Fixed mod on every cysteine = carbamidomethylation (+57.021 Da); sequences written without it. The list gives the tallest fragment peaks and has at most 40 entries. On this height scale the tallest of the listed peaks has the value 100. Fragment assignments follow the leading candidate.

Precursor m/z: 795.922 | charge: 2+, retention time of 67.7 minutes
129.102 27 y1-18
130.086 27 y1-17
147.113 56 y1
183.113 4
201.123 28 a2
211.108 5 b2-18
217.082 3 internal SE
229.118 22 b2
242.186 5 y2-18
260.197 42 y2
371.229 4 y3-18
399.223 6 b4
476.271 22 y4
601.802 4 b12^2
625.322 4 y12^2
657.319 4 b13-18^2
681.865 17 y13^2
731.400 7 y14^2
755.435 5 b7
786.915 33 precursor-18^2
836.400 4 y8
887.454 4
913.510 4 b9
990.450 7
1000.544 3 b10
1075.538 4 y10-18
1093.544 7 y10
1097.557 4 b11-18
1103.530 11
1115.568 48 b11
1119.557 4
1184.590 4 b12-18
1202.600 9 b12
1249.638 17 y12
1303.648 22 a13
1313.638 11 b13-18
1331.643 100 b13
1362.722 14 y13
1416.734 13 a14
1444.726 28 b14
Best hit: EVLGVTRSASDSEIK
How sure: confident
Formula: C66H115N19O26
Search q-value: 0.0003
Protein match: DnaJ homolog subfamily A member 2-like (LOC113501015, A0A7E5WAV9)
Location: 8-22
Neutral mass: 1589.829 Da
Peptide ends: one end was not made by the enzyme
Stretches of unproven order: T6-R7, S8-A9

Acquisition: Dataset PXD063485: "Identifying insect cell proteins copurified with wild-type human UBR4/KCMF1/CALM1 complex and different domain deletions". In terms of species, the sample is from Trichoplusia ni. Sample conditions: strain: High Five cells; material: purified recombinant human UBR4/KCMF1/CALM1 complex with copurified insect proteins; extract: HisTrap affinity and size-exclusion purification. Digested with trypsin. Spectra were recorded on Orbitrap Exploris 480 using HCD fragmentation.